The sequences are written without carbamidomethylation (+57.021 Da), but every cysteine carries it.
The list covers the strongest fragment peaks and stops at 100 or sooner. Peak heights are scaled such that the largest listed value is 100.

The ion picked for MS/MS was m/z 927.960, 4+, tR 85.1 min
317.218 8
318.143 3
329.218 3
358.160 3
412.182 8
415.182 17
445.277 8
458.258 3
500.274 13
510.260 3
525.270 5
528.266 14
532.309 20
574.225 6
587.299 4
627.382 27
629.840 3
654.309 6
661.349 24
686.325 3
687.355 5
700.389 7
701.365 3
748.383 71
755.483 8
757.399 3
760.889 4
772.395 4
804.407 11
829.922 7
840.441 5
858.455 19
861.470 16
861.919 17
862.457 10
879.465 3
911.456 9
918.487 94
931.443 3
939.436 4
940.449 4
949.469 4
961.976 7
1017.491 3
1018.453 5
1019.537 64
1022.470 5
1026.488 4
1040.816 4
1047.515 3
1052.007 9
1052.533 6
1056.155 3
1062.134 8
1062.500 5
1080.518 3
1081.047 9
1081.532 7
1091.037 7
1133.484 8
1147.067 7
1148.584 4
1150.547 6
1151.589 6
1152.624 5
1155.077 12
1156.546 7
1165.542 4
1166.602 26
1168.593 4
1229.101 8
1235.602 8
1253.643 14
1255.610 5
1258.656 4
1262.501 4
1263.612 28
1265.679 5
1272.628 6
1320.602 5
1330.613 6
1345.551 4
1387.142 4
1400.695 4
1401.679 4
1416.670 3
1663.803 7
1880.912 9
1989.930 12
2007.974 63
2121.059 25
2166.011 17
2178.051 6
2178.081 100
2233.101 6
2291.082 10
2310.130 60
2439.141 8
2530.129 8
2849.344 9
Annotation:
317.218 y3
329.218 b3
445.277 y4
458.258 b4
500.274 internal KLEE
532.309 y5
587.299 b5
661.349 y6
700.389 b6
748.383 y7
757.399 b7
840.441 b8-H2O
858.455 b8
861.470 y8
918.487 y9
940.449 b17(2+)
1019.537 y10
1052.533 b19-NH3(2+)
1155.077 b21(2+)
1166.602 y11
1253.643 y12
1263.612 b23-NH3(2+)
1400.695 y13
2007.974 b18
2121.059 b19
2178.081 b20
2291.082 b21-H2O
2439.141 b22-NH3
Possible identities:
- SKLEELGTPGTWNHITDQIGMFSFTGLSESQVAK [0.99]
Modifications: none
Calculated mass: 3707.8141 Da
Intensity explained: 56%
Bonds covered: 21 of 33
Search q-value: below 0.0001
Source protein: Aspartate aminotransferase (SMACR_01203, A0A8S8ZXZ0)
Residues: 408-441
Measured neutral mass: 3707.811 Da
Order taken from the database: S1-L3, P9-D17, V32-K34
Probable co-eluting peptide: GLEDIPEGQIESNYDETVDSFDEM[+15.9949]NLKPELLR, charge 4, m/z 928.68; its peaks: b4 415.182, b5 528.266, y5 627.382, b9 939.436

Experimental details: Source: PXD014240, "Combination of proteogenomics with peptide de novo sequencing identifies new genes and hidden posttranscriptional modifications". The sample originates from Sordaria macrospora. Sample details: strain: R19027 (wild type); genotype: wild type; genome: PRJNA391581; material: mycelium; time: 7 days; medium: BMM liquid medium; method: trypsin digestion, pH 8. Proteins were digested with trypsin.